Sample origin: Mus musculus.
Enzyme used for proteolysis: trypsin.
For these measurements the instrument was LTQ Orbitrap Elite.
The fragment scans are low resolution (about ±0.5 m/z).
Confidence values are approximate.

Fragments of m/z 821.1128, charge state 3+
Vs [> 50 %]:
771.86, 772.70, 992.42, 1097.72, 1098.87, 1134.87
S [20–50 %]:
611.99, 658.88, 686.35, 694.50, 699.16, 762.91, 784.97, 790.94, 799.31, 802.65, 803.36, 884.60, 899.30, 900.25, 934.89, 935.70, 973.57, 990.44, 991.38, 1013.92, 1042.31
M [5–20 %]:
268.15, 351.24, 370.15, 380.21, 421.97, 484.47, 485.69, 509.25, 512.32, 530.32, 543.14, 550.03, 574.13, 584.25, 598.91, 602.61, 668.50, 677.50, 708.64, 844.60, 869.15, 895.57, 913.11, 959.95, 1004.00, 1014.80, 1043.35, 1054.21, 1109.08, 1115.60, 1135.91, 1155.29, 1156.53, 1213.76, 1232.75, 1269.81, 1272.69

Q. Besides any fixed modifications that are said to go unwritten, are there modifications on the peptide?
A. Yes, it is modified: a heavy SILAC label on K2, a heavy SILAC label on K17 and a heavy SILAC label on K24.

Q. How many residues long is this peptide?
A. Peptide length = 24 residues.

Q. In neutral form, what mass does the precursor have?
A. 2460.317 Da, the result of (m/z minus 1.00728) times 3.

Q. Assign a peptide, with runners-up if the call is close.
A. GK(+8.01)ADVDASLPEVEGGVK(+8.01)VPDVDIK(+8.01) - high

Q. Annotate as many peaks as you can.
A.
| m/z | ion |
|---|---|
| 1097.72 | b_22++ |
| 992.42 | y_19++ |
| 1134.87 | y_22++ |
| 934.89 | y_18++ |
| 799.31 | y_15++ |
| 884.60 | b_18++ |
| 686.35 | y_13++ |
| 694.50 | y_6 |
| 899.30 | y_17++ |
| 990.44 | b_20++ |
| 268.15 | y_2 |
| 543.14 | y_10++ |
| 380.21 | b_4 |

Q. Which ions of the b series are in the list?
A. b4, b18, b20 and b22.